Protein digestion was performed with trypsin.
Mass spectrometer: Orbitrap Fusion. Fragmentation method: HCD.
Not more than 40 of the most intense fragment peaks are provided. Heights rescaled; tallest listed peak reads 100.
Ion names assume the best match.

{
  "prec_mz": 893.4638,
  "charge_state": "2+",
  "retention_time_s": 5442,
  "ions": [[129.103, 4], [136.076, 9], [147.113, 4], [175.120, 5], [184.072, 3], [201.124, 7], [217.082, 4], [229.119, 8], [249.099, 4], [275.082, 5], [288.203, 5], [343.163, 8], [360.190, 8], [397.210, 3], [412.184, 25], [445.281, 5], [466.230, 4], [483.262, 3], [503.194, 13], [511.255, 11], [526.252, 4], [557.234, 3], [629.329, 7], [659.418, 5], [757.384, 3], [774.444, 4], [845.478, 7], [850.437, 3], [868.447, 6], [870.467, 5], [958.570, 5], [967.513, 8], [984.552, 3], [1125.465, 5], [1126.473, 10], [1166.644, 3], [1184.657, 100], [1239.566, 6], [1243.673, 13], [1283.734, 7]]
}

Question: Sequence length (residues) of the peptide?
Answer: It contains 17 residues.

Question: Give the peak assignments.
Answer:
* 147.113 = y1
* 445.281 = y5
* 659.418 = y7
* 774.444 = y8
* 845.478 = y9
* 958.570 = y10
* 1184.657 = y12
* 1283.734 = y13
* 229.119 = b2
* 343.163 = b3
* 503.194 = b4
* 129.103 = y1-H2O
* 1166.644 = y12-H2O
* 201.124 = a2
* 217.082 = internal-DT
* 275.082 = internal-NC(+57.02)
* 526.252 = internal-PEIAD

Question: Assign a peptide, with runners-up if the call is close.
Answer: DLNC(+57.02)VPEIADTLGAVAK, 0.99

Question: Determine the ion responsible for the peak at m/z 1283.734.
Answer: That's y13 at m/z 1283.734, in other words the last 13 residues (VPEIADTLGAVAK), charge 1+.

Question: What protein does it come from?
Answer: Protein arginine N-methyltransferase 5 (PRMT5, O14744), residues 19 to 35.

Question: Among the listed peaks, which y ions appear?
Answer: y1, y5, y7, y8, y9, y10, y12 and y13.

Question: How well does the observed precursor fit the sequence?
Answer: From the calculated m/z, 893.4562, an error of +8.5 ppm follows.